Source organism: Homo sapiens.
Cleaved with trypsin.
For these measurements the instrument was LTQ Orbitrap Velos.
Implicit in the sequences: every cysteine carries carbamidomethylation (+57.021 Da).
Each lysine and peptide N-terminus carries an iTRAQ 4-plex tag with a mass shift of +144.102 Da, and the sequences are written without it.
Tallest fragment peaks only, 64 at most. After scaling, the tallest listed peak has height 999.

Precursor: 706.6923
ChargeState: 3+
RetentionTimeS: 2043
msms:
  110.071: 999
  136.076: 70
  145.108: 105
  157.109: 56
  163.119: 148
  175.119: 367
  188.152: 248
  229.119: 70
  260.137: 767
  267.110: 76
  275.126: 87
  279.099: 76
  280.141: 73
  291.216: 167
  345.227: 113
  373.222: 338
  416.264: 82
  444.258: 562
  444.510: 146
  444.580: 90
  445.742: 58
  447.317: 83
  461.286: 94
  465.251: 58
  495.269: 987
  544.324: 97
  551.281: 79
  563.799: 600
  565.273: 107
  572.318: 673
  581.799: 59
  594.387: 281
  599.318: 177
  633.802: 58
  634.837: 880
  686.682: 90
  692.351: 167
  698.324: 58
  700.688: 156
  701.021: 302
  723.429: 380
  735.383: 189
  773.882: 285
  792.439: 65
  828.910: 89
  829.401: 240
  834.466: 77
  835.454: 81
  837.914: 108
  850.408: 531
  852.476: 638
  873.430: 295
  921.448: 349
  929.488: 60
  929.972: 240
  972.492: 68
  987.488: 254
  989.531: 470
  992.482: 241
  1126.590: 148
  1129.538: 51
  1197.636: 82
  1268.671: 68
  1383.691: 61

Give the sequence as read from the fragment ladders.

The precursor ion (m/z 706.6923, charge 3+) has a neutral mass of 2117.055 Da.

We read the y series from the C-terminus, starting from water plus a proton (19.018):
y1 175.119: +156.101 = R
y2 447.317: +272.198 = K(+144.10)
y3 594.387: +147.070 = F
y4 723.429: +129.042 = E
y5 852.476: +129.047 = E
y6 989.531: +137.055 = H
y7 1126.590: +137.059 = H
y8 1197.636: +71.046 = A
y9 1268.671: +71.035 = A
y10 1383.691: +115.020 = D
Last y ion to whole peptide (MH+): 734.37 = an unread stretch

b fragments, read from the N-terminus, starting with one proton (1.007):
b1 260.137: +259.130 = D with the terminal +144.10
b2 373.222: +113.085 = L/I
b3 444.258: +71.036 = A
b4 572.318: +128.060 = Q
b5 735.383: +163.065 = Y
b6 850.408: +115.025 = D
b7 921.448: +71.040 = A
b8 992.482: +71.034 = A
b9 1129.538: +137.056 = H

The peptide in the match is DLAQYDAAHHEEFKR, at 2117.053 Da by calculation. Caveat: nothing in these steps tells L from I.

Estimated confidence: 99%
Assignments: 110.07 [Imm-H]; 136.08 [Imm-Y]; 145.11 [whole tag]; 157.11 [y1-H2O]; 175.12 [y1]; 260.14 [b1]; 267.11 [int(HE)]; 275.13 [int(HH)]; 279.10 [int(YD)]; 280.14 [int(AAH)]; 345.23 [a2]; 373.22 [b2]; 416.26 [a3]; 444.26 [b3]; 447.32 [y2]; 495.27 [y6++]; 544.32 [a4]; 563.80 [y7++]; 565.27 [b9++]; 572.32 [b4]; 594.39 [y3]; 599.32 [y8++]; 633.80 [b10++]; 634.84 [y9++]; 692.35 [y10++]; 698.32 [b11++]; 700.69 [precursor-H2O+++]; 701.02 [precursor-NH3+++]; 723.43 [y4]; 735.38 [b5]; 773.88 [y11++]; 828.91 [y12-H2O++]; 829.40 [y12-NH3++]; 834.47 [y5-H2O]; 837.91 [y12++]; 850.41 [b6]; 852.48 [y5]; 873.43 [y13++]; 921.45 [b7]; 929.97 [y14++]; 989.53 [y6]; 992.48 [b8]; 1126.59 [y7]; 1129.54 [b9]; 1197.64 [y8]; 1268.67 [y9]; 1383.69 [y10]